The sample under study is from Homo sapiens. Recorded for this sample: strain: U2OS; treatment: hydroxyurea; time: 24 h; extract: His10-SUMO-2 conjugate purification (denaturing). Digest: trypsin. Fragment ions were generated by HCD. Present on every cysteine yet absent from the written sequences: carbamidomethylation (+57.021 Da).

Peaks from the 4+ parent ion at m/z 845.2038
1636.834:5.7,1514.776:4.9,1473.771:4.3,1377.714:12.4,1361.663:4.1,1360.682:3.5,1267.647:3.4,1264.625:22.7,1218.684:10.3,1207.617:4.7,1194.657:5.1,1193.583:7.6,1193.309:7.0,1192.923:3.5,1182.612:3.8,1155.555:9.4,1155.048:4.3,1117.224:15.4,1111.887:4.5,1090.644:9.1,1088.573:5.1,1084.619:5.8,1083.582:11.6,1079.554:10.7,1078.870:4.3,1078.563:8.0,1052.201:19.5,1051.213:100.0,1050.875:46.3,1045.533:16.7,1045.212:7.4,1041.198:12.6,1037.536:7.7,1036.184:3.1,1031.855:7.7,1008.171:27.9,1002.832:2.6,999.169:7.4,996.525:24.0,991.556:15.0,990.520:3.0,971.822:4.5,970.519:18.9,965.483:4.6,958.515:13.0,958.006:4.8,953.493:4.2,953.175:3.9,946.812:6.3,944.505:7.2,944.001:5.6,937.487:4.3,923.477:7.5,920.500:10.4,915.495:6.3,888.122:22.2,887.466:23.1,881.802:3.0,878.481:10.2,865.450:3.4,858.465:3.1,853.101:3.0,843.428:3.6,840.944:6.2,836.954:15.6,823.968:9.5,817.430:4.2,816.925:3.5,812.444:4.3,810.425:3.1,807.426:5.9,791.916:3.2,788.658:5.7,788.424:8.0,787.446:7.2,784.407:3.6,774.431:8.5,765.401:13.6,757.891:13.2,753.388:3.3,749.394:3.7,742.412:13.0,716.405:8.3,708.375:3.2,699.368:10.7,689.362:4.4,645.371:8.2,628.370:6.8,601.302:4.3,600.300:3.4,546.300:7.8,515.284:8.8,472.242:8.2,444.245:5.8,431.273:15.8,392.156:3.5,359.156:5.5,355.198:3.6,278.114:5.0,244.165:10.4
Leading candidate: LLYNNVSNFGRLASTLVHLGEYQAAVDGARK as its M+1 isotope
Est. probability: 0.90
Other candidates: nothing close
Calculated monoisotopic mass: 3375.7688 Da
Explained intensity: 42%
From protein: Clathrin heavy chain 1 (CLTC, Q00610)
Protein positions: 1216-1246
Taxon: Homo sapiens
Peak identities:
mz,ion
392.156,internal YNN
431.273,y4
546.300,y5
601.302,b5-NH3
645.371,y6
689.362,y13++
716.405,y7
757.891,y14++
787.446,y8
807.426,y15++
816.925,b15-H2O++
817.430,b15-NH3++
858.465,y24+++
887.466,y25+++
915.495,y9
920.500,y26+++
944.505,b26+++
958.006,y18++
958.515,y27+++
996.525,y28+++
1050.875,y29+++
1051.213,y29+++ 13C
1078.563,y10
1088.573,y30+++
1207.617,y11
1264.625,y12
1360.682,y13-NH3
1377.714,y13
1473.771,b27++
1514.776,y14